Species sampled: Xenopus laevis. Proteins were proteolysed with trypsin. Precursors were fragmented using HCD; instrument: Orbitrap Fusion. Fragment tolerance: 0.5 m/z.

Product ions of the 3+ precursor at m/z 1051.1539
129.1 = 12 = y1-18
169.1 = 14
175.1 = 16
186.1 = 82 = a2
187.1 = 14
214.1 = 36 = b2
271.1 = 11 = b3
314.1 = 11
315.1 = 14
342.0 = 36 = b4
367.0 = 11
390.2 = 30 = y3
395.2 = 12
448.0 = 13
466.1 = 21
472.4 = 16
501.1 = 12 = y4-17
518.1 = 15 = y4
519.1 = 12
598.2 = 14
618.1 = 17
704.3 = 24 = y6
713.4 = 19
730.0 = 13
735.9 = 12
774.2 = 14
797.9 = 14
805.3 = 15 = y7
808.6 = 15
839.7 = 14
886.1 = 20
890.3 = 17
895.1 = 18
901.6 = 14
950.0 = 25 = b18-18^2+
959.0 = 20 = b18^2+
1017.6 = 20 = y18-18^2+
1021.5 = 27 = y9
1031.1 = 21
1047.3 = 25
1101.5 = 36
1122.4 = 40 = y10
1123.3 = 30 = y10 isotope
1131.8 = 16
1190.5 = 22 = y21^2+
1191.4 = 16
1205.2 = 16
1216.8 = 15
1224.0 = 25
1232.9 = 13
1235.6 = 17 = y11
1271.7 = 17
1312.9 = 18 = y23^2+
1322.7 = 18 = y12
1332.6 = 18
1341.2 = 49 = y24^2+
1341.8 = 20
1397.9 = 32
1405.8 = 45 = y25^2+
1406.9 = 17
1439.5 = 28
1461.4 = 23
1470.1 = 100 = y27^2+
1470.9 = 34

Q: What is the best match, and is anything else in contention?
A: NVGAEGEDTNIRDLTEDSITSETSVQNEK, 0.99

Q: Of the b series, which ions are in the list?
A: b2, b3, b4 and b18.

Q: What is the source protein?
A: non-specific serine/threonine protein kinase (nek1.L, A0A8J1MUY7), residues 734 to 762.